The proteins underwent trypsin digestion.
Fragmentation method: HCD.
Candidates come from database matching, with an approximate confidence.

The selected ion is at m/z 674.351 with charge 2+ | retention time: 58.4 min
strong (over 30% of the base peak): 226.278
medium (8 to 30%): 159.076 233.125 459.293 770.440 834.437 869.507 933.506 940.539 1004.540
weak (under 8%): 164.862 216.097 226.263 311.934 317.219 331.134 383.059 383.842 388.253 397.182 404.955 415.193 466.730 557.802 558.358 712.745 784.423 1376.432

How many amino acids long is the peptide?
14 residues.

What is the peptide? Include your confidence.
TGGQAVEM[Oxidation]VAAGLK [secure]

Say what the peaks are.
y_8 (834.437); y_10 (1004.540); y_8-CH4SO (770.440); y_10-CH4SO (940.539); y_9 (933.506); y_9-CH4SO (869.507); b_2 (159.076); y_5 (459.293); y_3 (317.219); y_4 (388.253); y_6 (558.358); b_5 (415.193); y_11-H2O 2+ (557.802); b_5-H2O (397.182); b_3 (216.097)

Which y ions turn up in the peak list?
y3, y4, y5, y6, y8, y9 and y10.